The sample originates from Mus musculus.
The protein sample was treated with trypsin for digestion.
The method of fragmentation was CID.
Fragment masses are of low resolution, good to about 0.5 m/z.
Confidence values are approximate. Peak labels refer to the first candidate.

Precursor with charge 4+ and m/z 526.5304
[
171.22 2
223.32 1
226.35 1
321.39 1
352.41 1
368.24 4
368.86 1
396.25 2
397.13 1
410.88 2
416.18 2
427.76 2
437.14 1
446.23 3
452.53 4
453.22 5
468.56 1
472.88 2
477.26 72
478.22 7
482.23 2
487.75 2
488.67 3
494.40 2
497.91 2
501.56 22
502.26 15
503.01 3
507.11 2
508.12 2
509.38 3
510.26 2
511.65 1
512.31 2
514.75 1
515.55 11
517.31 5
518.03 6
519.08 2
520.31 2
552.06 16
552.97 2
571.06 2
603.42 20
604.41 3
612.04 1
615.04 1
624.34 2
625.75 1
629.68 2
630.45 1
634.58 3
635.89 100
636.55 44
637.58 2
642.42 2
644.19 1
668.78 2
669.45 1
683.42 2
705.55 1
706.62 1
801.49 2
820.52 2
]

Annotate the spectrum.
416.18	y4
552.06	y11²⁺
642.42	y12²⁺ +T(ph)
635.89	y18³⁺
410.88	b8²⁺
501.56	b9²⁺ +T(ph)
452.53	b9-H3PO4²⁺
171.22	a2
603.42	y17³⁺ or y18-H3PO4³⁺
502.26	p-H3PO4⁴⁺

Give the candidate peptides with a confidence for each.
TPPPTTPKT(ph)PPPVAPKPGSR (prob. 0.85) or something unlisted (prob. 0.15)

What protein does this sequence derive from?
Synaptopodin 2-like protein (Synpo2l, Q8BWB1), residues 710 to 729.

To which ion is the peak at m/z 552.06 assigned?
It is y11²⁺ at m/z 552.06: the last 11 residues (PPPVAPKPGSR), charge 2+.

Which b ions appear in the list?
b8 and b9.

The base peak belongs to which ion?
m/z: 635.89 | Ion: y18³⁺ | Description: the last 18 residues (PPTTPKTPPPVAPKPGSR), charge 3+